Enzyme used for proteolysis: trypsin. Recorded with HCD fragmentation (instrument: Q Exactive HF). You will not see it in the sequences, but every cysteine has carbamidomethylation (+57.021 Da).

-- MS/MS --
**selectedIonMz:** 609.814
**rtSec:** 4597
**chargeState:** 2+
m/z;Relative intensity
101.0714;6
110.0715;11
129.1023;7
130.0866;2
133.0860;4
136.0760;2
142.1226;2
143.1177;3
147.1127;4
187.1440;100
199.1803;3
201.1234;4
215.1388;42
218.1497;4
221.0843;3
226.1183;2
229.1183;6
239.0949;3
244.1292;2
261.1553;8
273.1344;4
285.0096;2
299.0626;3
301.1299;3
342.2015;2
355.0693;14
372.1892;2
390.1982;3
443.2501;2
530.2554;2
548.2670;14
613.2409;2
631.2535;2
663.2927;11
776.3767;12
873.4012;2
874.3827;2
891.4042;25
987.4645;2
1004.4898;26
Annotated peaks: 147.1127 [y1 +K], 261.1553 [y2 +N], 390.1982 [y3 +E], 548.2670 [y5 +GT], 663.2927 [y6 +D], 776.3767 [y7 +L], 891.4042 [y8 +D], 1004.4898 [y9 +I], 215.1388 [b2 +TL], 443.2501 [b4 +ID], 129.1023 [y1-H2O], 130.0866 [y1-NH3], 244.1292 [y2-NH3], 372.1892 [y3-H2O], 530.2554 [y5-H2O], 873.4012 [y8-H2O], 874.3827 [y8-NH3], 987.4645 [y9-NH3], 187.1440 [a2], 201.1234 [internal ID-CO], 229.1183 [internal ID], 342.2015 [internal LID]
Best match: TLIDLDGTENK
Probability correct: 99%
Also possible: none
Mods: none
Formula: C51H87N13O21
Explained intensity: 79%
Bond coverage: 8 of 10
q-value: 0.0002
Measured neutral mass: 1217.613 Da
Order taken from the database: T1-L2, G7-T8